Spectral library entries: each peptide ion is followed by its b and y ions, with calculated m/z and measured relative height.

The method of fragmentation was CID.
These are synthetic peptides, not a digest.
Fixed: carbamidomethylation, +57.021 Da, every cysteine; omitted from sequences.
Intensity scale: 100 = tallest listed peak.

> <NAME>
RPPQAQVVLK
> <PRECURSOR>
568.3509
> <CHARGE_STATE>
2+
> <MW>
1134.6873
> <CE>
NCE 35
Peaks
989.589 65 = b9
979.594 18 = y9
882.541 3 = y8
876.505 100 = b8
785.488 1 = y7
777.437 47 = b7
678.368 16 = b6
657.429 2 = y6
586.392 1 = y5
550.310 5 = b5
495.298 36 = b9^2
490.300 6 = y9^2
479.272 3 = b4
458.334 4 = y4
441.774 1 = y8^2
438.756 50 = b8^2
393.248 1 = y7^2
389.222 32 = b7^2
359.265 11 = y3
351.214 1 = b3
339.688 7 = b6^2
329.218 1 = y6^2
275.658 1 = b5^2
260.197 25 = y2
254.161 2 = b2

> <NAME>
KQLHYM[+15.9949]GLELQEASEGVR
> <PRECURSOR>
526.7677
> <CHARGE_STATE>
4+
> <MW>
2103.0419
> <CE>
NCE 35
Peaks
1230.632 1 = y11
1116.551 1 = b9
988.481 1 = y17^2
987.508 1 = b8
924.451 1 = y16^2
915.938 1 = b16^2
887.427 1 = b15^2
875.422 2 = y8
874.424 1 = b7
867.909 2 = y15^2
822.906 2 = b14^2
817.403 1 = b6
799.380 1 = y14^2
779.390 18 = b13^2
747.363 50 = y7
743.872 90 = b12^2
717.848 4 = y13^2
679.350 32 = b11^2
670.367 5 = b5
659.323 5 = y17^3
644.331 13 = y12^2
643.984 13 = b17^3
618.321 50 = y6
616.637 31 = y16^3
615.820 100 = y11^2
615.321 100 = b10^2
610.961 21 = b16^3
591.954 23 = b15^3
559.278 46 = y10^2
558.779 39 = b9^2
548.940 44 = b14^3
547.283 93 = y5
519.929 55 = b13^3
507.304 3 = b4
496.250 85 = b12^3
494.258 6 = b8^2
460.251 34 = y4
453.236 29 = b11^3
438.215 9 = y8^2
410.550 12 = b10^3
409.205 1 = b6^2
374.185 10 = y7^2
372.855 3 = b9^3
370.245 2 = b3
331.209 56 = y3
329.841 2 = b8^3
309.664 16 = y6^2
292.146 2 = b7^3
274.187 13 = y2
274.145 13 = y5^2
273.139 1 = b6^3
257.161 1 = b2
254.156 1 = b4^2
175.119 8 = y1
169.773 1 = b4^3
166.108 1 = y3^2

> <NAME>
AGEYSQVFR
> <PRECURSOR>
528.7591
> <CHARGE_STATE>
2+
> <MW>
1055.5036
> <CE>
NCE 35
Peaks
985.474 2 = y8
928.452 5 = y7
882.399 17 = b8
799.410 72 = y6
735.331 29 = b7
636.346 100 = y5
636.262 100 = b6
549.314 31 = y4
508.204 11 = b5
493.241 12 = y8^2
464.730 16 = y7^2
421.256 62 = y3
421.172 62 = b4
400.208 6 = y6^2
322.187 65 = y2
318.677 2 = y5^2
275.161 1 = y4^2
258.108 23 = b3
175.119 11 = y1

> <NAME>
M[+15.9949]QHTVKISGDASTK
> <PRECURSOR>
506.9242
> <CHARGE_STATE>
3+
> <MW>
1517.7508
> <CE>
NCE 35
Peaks
1184.573 1 = b11
1113.536 1 = b10
1106.605 1 = y11
1005.557 1 = y10
998.509 1 = b9
941.487 1 = b8
906.489 3 = y9
854.455 3 = b7
778.394 30 = y8
741.371 21 = b6
686.830 23 = b13^2
686.365 23 = y13^2
665.310 100 = y7
636.306 6 = b12^2
622.336 37 = y12^2
613.276 55 = b5
592.790 7 = b11^2
578.278 43 = y6
557.271 19 = b10^2
553.806 18 = y11^2
521.257 8 = y5
514.208 3 = b4
503.282 1 = y10^2
471.247 46 = b8^2
453.748 18 = y9^2
427.731 51 = b7^2
406.230 34 = y4
389.701 13 = y8^2
371.189 11 = b6^2
335.193 4 = y3
333.159 6 = y7^2
307.142 3 = b5^2
289.643 2 = y6^2
276.101 11 = b2
261.132 1 = y5^2
257.608 2 = b4^2
248.160 4 = y2
207.084 2 = b3^2
168.100 1 = y3^2
147.113 3 = y1

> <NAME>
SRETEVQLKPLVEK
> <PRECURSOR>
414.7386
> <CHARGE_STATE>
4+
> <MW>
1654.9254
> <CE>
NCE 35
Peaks
1071.579 1 = b9
943.484 1 = b8
830.400 1 = b7
826.540 1 = y7
755.417 1 = b13^2
713.456 1 = y6
706.903 1 = y12^2
702.342 5 = b6
642.382 3 = y11^2
641.362 4 = b11^2
603.273 44 = b5
591.858 15 = y10^2
585.361 29 = y5
584.820 3 = b10^2
536.293 4 = b9^2
527.337 85 = y9^2
523.638 2 = y13^3
488.308 2 = y4
477.803 82 = y8^2
474.231 8 = b4
472.246 20 = b8^2
471.605 3 = y12^3
428.590 4 = y11^3
413.773 1 = y7^2
394.908 5 = y10^3
390.216 2 = b10^3
375.224 6 = y3
373.183 5 = b3
357.865 11 = b9^3
357.231 10 = y6^2
351.894 100 = y9^3
351.674 100 = b6^2
318.871 14 = y8^3
302.140 23 = b5^2
293.184 23 = y5^2
276.185 3 = y7^3
276.155 3 = y2
244.140 5 = b2
237.619 3 = b4^2
188.116 1 = y3^2
187.095 2 = b3^2
147.113 3 = y1

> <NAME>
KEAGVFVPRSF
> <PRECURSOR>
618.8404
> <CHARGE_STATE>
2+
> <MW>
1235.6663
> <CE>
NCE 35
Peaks
1108.579 41 = y10
1071.595 1 = b10
984.562 1 = b9
979.536 60 = y9
908.499 26 = y8
851.477 12 = y7
828.461 1 = b8
752.409 100 = y6
731.409 32 = b7
632.340 6 = b6
605.341 26 = y5
536.301 5 = b10^2
506.272 69 = y4
492.785 9 = b9^2
490.272 1 = y9^2
485.272 30 = b5
426.242 1 = y7^2
409.219 2 = y3
386.203 3 = b4
366.208 1 = b7^2
329.182 6 = b3
303.174 1 = y5^2
258.145 11 = b2
253.118 1 = y2
243.140 1 = b5^2

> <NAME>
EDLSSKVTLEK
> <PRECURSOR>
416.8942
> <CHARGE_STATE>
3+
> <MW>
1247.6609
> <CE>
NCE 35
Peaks
973.520 1 = b9
860.436 1 = b8
804.483 1 = y7
759.388 1 = b7
717.451 1 = y6
660.320 1 = b6
589.356 6 = y5
560.316 2 = y10^2
551.785 1 = b10^2
532.225 13 = b5
502.803 18 = y9^2
490.287 51 = y4
487.264 1 = b9^2
446.261 100 = y8^2
445.193 1 = b4
430.722 1 = b8^2
402.745 45 = y7^2
389.239 18 = y3
380.198 1 = b7^2
359.229 12 = y6^2
358.161 11 = b3
330.664 1 = b6^2
295.181 5 = y5^2
276.155 4 = y2
245.647 14 = y4^2
195.123 2 = y3^2
147.113 2 = y1

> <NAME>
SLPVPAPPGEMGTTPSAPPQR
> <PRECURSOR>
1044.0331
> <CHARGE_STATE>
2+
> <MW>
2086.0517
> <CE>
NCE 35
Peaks
1912.947 1 = b20
1886.943 1 = y19
1789.890 1 = y18
1690.822 20 = y17
1687.836 1 = b18
1593.769 1 = y16
1590.783 6 = b17
1522.732 24 = y15
1519.746 1 = b16
1432.714 1 = b15
1425.679 3 = y14
1335.661 4 = b14
1328.626 1 = y13
1271.605 1 = y12
1234.614 1 = b13
1142.562 3 = y11
1133.566 1 = b12
1076.544 1 = b11
1011.522 3 = y10
1000.517 2 = y20^2
954.500 1 = y9
945.504 5 = b10
943.975 58 = y19^2
895.449 1 = y18^2
853.453 3 = y8
816.461 1 = b9
797.388 1 = y16^2
761.870 100 = y15^2
759.440 1 = b8
752.405 11 = y7
713.343 1 = y14^2
664.817 1 = y13^2
662.387 1 = b7
655.352 1 = y6
636.306 1 = y12^2
568.320 1 = y5
565.334 3 = b6
506.265 1 = y10^2
497.283 13 = y4
494.297 1 = b5
400.230 1 = y3
397.245 2 = b4
303.178 1 = y2
298.176 1 = b3

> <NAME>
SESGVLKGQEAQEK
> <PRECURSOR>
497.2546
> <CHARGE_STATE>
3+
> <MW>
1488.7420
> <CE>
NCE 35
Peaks
1129.621 1 = y10
1086.543 1 = b11
1030.553 1 = y9
917.469 1 = y8
886.463 1 = b9
789.374 5 = y7
758.404 1 = b8
732.352 1 = y6
701.862 5 = y13^2
672.326 2 = b13^2
607.804 1 = b12^2
604.294 7 = y5
593.825 70 = y11^2
573.288 2 = b6
565.314 24 = y10^2
543.775 1 = b11^2
515.780 60 = y9^2
508.256 2 = b10^2
475.251 10 = y4
460.204 13 = b5
459.238 16 = y8^2
443.735 5 = b9^2
404.214 1 = y3
395.190 4 = y7^2
379.706 1 = b8^2
366.680 1 = y6^2
361.135 2 = b4
351.195 1 = b7^2
304.114 14 = b3
302.650 1 = y5^2
276.155 2 = y2
238.129 1 = y4^2
217.082 100 = b2
202.611 1 = y3^2
147.113 1 = y1

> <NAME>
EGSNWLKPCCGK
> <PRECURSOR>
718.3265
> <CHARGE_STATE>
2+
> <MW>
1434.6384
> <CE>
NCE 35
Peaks
1306.603 1 = y11
1289.540 1 = b11
1249.582 1 = y10
1232.519 2 = b10
1162.550 1 = y9
1072.488 3 = b9
1048.507 9 = y8
912.457 1 = b8
862.427 30 = y7
815.405 6 = b7
749.343 37 = y6
687.310 22 = b6
653.805 11 = y11^2
645.274 7 = b11^2
625.294 8 = y10^2
621.248 100 = y5
581.778 7 = y9^2
574.226 7 = b5
536.748 3 = b9^2
524.196 3 = y4
408.206 1 = b7^2
388.146 4 = b4
375.175 1 = y6^2
364.165 5 = y3
274.103 1 = b3
204.134 1 = y2